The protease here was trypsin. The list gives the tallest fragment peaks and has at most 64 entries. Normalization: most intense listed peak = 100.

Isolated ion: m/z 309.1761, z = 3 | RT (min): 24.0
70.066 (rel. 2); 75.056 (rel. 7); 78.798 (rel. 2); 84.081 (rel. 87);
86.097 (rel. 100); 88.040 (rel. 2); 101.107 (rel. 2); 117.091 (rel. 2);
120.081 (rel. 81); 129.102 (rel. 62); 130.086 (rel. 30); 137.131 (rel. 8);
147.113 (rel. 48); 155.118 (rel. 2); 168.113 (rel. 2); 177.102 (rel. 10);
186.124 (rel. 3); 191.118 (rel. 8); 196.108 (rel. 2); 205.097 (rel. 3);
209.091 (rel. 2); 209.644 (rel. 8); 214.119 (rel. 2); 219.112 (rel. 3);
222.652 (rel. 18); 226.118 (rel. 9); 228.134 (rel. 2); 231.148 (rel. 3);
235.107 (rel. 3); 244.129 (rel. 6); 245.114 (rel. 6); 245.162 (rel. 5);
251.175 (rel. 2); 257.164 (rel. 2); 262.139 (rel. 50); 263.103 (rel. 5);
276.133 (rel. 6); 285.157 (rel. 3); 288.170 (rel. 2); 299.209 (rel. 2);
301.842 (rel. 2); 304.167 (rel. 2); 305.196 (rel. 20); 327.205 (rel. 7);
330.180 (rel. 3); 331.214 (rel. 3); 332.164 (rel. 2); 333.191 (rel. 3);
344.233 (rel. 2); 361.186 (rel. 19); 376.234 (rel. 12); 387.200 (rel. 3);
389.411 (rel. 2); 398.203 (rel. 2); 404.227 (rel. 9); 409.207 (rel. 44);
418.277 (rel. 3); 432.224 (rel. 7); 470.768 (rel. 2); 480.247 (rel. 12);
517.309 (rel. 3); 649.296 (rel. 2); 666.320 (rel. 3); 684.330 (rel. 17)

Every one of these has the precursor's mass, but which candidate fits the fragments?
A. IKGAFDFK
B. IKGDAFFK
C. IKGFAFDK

IKGFAFDK, labeled C.

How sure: near certain
Explained peaks:
ion	m/z
y1	147.113
y2	262.139
y3	409.207
y4	480.247
y6	684.330
b3	299.209
b5	517.309
y1-H2O	129.102
y1-NH3	130.086
y2-H2O	244.129
y2-NH3	245.114
y6-H2O	666.320
y7-NH3 2+	398.203
int GF-CO	177.102
int KG	186.124
int FA-CO	191.118
int GF	205.097
int FA	219.112
int FD-CO	235.107
int FD	263.103
int GFA	276.133
int KGF	333.191
int KGFA	404.227
imm K-NH3	84.081
imm L/I	86.097
imm D	88.040
imm K	101.107
imm F	120.081